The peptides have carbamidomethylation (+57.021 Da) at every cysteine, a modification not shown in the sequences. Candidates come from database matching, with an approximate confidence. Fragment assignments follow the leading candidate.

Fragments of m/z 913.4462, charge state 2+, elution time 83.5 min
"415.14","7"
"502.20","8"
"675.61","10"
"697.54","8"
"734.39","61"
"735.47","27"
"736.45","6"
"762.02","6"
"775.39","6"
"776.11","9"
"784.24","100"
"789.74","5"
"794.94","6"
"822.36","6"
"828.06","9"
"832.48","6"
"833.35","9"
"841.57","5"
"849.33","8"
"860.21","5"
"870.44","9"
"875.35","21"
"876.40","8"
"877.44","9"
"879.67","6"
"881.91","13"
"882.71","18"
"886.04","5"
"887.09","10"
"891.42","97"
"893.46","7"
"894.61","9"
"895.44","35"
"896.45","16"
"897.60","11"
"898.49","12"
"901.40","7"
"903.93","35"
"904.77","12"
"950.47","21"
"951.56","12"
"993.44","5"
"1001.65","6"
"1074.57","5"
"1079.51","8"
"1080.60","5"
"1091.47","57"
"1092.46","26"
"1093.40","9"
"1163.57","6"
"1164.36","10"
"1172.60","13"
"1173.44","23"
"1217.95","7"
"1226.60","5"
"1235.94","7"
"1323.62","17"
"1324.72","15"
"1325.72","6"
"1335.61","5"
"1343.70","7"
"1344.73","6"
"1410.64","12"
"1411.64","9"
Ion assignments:
734.39 → y6
849.33 → y7 +D
950.47 → y8 +T
1079.51 → y9 +E
1226.60 → y10 +F
1323.62 → y11 +P
1410.64 → y12 +S
784.24 → y13²⁺ +R
841.57 → y14²⁺ +D
876.40 → b7
1092.46 → b9 +TD
1074.57 → b9-H2O
735.47 → y6 iso1
951.56 → y8 iso1
1080.60 → y9 iso1
1093.40 → b9 iso1
1324.72 → y11 iso1
1411.64 → y12 iso1
Candidate: [+43.0058]-TDRSPFETDMLTLTR
Confidence: 80%
Lower-ranked matches: something else, 20%
Neutral mass: 1824.878 Da

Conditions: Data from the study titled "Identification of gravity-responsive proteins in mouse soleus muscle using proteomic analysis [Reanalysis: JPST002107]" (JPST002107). The specimen is from Mus musculus. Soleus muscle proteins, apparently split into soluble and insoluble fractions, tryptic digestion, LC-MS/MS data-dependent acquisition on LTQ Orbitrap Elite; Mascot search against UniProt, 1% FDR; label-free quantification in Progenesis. The enzyme used for digestion was trypsin. Tandem mass spectra were obtained on LTQ Orbitrap Elite by means of CID fragmentation. Fragment m/z values are accurate only to about 0.5.